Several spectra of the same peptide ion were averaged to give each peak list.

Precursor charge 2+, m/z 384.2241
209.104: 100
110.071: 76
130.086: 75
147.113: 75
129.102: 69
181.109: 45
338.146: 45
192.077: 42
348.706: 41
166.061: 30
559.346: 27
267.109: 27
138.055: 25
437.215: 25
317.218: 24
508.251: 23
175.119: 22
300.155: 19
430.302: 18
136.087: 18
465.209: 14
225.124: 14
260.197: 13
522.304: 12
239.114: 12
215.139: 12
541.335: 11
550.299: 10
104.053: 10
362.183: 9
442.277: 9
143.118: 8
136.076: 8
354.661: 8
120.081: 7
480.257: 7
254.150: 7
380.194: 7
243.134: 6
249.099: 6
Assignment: AHELGLK (confident)
Chemical formula: C34H58N10O10
Calculated monoisotopic mass: 766.4337 Da
Backbone bonds with an ion: 6 of 6
From protein: 3-ketoacyl-CoA thiolase FadA (fadA, P21151)
Position in protein: 256-262
Organism: Escherichia coli
Peaks accounted for: 147.113 (y1); 260.197 (y2); 317.218 (y3); 430.302 (y4); 559.346 (y5); 348.706 (y6++); 209.104 (b2); 338.146 (b3); 508.251 (b5); 129.102 (y1-H2O); 130.086 (y1-NH3); 541.335 (y5-H2O); 181.109 (a2); 480.257 (a5); 215.139 (EL-CO internal); 225.124 (EL-H2O internal); 239.114 (HE-CO internal); 243.134 (EL internal); 249.099 (HE-H2O internal); 267.109 (HE internal); 300.155 (ELG internal); 362.183 (HEL-H2O internal); 380.194 (HEL internal); 437.215 (HELG internal); 110.071 (imm(H))

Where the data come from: Species of origin: Escherichia coli. How were the ions fragmented? By HCD.